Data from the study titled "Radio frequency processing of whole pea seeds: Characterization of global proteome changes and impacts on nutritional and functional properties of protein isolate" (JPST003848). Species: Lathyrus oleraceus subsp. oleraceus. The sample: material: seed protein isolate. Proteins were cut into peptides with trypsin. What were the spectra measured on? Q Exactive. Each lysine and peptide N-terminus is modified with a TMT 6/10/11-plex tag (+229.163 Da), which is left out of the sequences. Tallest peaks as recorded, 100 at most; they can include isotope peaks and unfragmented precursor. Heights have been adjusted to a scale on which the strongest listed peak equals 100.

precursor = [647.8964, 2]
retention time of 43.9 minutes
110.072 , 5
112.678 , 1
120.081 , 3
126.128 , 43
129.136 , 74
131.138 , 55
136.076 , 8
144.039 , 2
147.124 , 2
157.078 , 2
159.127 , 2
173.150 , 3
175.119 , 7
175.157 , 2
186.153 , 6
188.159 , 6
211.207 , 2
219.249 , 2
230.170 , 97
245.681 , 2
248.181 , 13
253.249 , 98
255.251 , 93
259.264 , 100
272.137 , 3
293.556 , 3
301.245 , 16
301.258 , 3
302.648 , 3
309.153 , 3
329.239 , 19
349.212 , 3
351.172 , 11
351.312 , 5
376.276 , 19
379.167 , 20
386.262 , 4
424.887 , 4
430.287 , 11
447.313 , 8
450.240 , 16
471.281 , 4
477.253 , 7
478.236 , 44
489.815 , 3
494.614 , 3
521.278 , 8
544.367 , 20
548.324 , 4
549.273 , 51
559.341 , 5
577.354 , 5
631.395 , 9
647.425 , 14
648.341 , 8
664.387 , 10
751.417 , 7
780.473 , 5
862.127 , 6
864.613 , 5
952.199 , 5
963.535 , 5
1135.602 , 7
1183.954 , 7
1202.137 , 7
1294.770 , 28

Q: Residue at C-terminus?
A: It is lysine (K).

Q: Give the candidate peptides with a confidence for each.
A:
1. VTFSSPAK: 99%

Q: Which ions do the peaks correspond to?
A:
- 120.081: imm F
- 126.128: reporter
- 129.136: reporter
- 131.138: reporter
- 230.170: intact tag
- 301.245: a1
- 329.239: b1
- 376.276: y1
- 430.287: b2
- 447.313: y2
- 544.367: y3
- 559.341: b3-H2O
- 577.354: b3
- 631.395: y4
- 664.387: b4
- 751.417: b5
- 1294.770: precursor